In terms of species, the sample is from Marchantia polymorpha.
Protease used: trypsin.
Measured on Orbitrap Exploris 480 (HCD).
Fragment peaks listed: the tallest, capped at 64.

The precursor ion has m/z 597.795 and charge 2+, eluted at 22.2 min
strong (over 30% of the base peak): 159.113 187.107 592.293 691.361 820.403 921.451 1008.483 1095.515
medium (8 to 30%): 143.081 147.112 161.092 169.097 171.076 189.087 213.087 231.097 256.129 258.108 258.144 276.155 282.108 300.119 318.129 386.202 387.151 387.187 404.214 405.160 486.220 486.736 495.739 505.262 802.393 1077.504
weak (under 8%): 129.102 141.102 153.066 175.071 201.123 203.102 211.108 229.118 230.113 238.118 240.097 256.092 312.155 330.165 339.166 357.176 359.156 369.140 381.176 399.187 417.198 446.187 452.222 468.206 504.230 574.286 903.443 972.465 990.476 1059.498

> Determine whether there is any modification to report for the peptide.
The answer is no.

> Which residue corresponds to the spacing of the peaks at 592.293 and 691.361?
Here the gap is 99.068, a match for valine (V) with its residue mass of 99.068.

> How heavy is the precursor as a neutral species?
The calculation (m/z − 1.00728) × 2 returns 1193.575 Da.

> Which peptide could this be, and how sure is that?
VSSTEVSTQEK
ID confidence: confident, 99%

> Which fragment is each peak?
ion	m/z
y1-H2O	129.102
y1	147.112
a2	159.113
int ST-CO	161.092
b2-H2O	169.097
int ST-H2O	171.076
int SS	175.071
b2	187.107
int ST	189.087
int EV-CO	201.123
int TE-CO	203.102
int EV-H2O	211.108
int TE-H2O	213.087
int EV	229.118
int TQ	230.113
int TE	231.097
int QE-H2O	240.097
b3-H2O	256.129
int QE	258.108
y2-H2O	258.144
y2	276.155
int STE-H2O	300.119
int TEV-H2O	312.155
int STE	318.129
int TEV	330.165
b4-H2O	357.176
int TQE	359.156
y3-H2O	386.202
y3-NH3	387.187
y3	404.214
int SSTE	405.160
int STEV	417.198
int STQE	446.187
y8-H2O^2+	452.222
b5-H2O	486.220
y9-H2O^2+	495.739
b5	504.230
y4	505.262
y5-H2O	574.286
y5	592.293
y6	691.361
y7-H2O	802.393
y7	820.403
y8-H2O	903.443
y8	921.451
y9-H2O	990.476
y9	1008.483
y10-H2O	1077.504
y10	1095.515

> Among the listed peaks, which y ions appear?
y1, y2, y3, y4, y5, y6, y7, y8, y9 and y10.

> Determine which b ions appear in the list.
b2 and b5.

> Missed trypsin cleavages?
Zero.

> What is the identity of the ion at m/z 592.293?
The annotation at m/z 592.293 is y5, which stands for the last 5 residues (STQEK), charge 1+.